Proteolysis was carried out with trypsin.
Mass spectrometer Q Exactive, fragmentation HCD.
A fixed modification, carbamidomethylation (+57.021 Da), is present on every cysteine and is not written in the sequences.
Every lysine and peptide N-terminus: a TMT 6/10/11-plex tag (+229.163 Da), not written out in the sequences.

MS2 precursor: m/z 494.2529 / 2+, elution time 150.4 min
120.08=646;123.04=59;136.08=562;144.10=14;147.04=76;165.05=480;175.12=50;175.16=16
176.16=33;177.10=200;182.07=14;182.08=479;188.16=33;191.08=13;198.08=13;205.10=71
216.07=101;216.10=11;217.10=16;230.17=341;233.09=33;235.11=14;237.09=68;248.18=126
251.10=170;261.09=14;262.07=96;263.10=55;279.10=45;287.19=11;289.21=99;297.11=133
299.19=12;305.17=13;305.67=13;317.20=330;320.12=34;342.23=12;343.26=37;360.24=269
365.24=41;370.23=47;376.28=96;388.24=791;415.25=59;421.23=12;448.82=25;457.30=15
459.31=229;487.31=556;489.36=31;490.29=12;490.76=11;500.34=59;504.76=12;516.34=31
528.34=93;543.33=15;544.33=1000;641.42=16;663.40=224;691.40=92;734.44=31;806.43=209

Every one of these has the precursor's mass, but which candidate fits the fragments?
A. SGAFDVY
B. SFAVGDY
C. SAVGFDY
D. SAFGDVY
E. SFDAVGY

Answer: C
The counts of b and y ions that match are 3 for A, 5 for B, 8 for C, 4 for D and 3 for E.

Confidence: 0.98
Fragment assignments:
182.08: y1 +Y
297.11: y2 +D
317.20: b1 +S
388.24: b2 +A
487.31: b3 +V
544.33: b4 +G
691.40: b5 +F
806.43: b6 +D
279.10: y2-H2O
370.23: b2-H2O
289.21: a1
360.24: a2
459.31: a3
516.34: a4
663.40: a5
177.10: internal-GF-CO
205.10: internal-GF
235.11: internal-FD-CO
263.10: internal-FD
320.12: internal-GFD
120.08: immonium F
136.08: immonium Y
230.17: cleaved tag